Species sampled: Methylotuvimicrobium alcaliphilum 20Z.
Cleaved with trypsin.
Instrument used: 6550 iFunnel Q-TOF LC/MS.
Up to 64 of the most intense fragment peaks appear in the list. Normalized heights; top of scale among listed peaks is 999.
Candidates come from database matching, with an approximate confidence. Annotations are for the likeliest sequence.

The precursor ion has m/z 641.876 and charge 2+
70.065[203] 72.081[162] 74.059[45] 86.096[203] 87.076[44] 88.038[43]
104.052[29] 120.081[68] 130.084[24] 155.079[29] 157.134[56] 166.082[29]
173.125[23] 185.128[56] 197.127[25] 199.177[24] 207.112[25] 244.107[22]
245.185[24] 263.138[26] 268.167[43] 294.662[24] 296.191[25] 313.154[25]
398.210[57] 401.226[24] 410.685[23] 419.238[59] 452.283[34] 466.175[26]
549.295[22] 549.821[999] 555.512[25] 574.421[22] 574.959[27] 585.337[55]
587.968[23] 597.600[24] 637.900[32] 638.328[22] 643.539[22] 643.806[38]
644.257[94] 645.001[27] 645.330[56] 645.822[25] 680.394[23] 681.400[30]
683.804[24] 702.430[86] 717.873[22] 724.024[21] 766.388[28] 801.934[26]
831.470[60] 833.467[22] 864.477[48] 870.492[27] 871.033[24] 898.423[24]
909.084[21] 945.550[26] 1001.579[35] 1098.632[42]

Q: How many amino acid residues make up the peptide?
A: Residue count: 12.

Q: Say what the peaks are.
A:
549.821  y10 2+
70.065  imm(P)
86.096  imm(L/I)
702.430  y6
120.081  imm(F)
831.470  y7
419.238  y3
185.128  b2
157.134  a2
585.337  y11 2+
268.167  internal PGL
1098.632  y10
1001.579  y9
452.283  b5

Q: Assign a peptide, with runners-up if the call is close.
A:
1. IAPGLEGLIPFR [high]